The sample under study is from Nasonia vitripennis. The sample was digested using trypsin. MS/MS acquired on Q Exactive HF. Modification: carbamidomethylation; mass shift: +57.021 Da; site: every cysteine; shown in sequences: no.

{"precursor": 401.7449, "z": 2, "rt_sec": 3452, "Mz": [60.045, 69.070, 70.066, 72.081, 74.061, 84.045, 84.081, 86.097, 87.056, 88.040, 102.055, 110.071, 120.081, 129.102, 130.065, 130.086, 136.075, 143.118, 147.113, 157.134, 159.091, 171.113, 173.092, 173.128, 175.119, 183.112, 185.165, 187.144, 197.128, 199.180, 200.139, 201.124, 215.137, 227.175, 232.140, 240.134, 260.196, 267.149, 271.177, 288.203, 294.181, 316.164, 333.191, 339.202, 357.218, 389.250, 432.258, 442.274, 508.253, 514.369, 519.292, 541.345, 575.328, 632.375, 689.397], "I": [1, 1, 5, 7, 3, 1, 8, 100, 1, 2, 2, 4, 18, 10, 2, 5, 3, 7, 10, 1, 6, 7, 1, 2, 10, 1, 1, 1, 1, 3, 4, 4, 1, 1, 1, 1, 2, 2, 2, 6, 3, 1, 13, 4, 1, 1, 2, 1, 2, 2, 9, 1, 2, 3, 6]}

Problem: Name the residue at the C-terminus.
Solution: K = lysine.

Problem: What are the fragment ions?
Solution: 60.045: imm. S; 72.081: imm. V; 84.081: imm. K-17; 86.097: imm. L/I; 129.102: y1-18; 130.086: y1-17; 143.118: a2; 147.113: y1; 159.091: imm. W; 171.113: b2; 173.128: internal-IS-28; 183.112: internal-IS-18; 201.124: internal-IS; 316.164: y2-17; 333.191: y2; 432.258: y3; 519.292: y4; 632.375: y5; 689.397: y6

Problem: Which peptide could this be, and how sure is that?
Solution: LGISVWK
Confidence in the match: near certain, 99%
Competing matches: nothing close

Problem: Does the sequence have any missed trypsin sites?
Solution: Count: 0.